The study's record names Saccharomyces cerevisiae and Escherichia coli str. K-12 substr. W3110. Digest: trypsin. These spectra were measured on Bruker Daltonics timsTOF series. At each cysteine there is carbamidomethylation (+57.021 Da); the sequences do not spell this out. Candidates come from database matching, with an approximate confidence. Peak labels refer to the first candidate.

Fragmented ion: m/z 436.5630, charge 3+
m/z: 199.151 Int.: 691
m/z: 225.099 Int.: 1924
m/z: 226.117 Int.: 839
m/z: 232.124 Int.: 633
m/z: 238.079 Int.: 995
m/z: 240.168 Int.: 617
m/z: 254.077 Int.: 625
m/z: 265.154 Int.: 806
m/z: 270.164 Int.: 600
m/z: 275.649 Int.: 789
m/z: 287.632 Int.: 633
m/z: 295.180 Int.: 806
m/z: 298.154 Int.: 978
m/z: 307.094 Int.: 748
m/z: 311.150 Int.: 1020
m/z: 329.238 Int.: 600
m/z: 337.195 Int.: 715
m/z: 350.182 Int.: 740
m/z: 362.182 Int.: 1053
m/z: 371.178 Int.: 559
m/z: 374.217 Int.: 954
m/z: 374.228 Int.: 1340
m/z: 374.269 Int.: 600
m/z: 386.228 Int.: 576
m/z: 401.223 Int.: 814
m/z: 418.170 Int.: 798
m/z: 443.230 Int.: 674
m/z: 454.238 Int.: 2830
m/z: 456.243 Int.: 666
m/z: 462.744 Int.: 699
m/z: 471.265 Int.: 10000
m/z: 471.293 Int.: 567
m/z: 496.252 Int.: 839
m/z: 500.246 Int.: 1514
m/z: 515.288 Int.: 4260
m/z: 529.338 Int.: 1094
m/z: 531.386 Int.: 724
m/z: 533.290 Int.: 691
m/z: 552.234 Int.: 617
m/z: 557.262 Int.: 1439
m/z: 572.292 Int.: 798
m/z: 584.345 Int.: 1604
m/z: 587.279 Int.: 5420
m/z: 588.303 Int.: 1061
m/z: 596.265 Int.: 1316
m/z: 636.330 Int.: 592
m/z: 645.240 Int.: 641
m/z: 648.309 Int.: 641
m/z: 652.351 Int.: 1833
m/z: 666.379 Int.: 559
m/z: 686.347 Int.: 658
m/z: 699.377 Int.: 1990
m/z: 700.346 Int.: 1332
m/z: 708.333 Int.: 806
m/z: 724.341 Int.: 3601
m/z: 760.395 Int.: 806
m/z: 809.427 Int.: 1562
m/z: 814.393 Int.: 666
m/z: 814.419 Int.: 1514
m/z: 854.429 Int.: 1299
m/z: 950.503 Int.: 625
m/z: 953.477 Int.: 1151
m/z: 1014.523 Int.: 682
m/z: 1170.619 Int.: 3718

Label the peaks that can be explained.
y4 (374.217); y5 (471.265); y6 (584.345); y7 (699.377); y8 (814.393); y11 (1170.619); b2 (225.099); b6 (724.341); b9^2+ (496.252); y5-NH3 (454.238); y9-NH3 (953.477); y10-H2O^2+ (533.290); internal PGA (226.117); internal LRDD (500.246)

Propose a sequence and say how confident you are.
HSLRDDIPGAAR (confidence 0.99)

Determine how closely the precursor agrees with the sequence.
We calculate m/z 436.5653, so the error is -5.4 ppm.

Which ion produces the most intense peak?
At m/z 471.265 the ion is y5, which denotes the last 5 residues (PGAAR), charge 1+.

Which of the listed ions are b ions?
b2, b6 and b9.

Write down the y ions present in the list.
y4, y5, y6, y7, y8 and y11.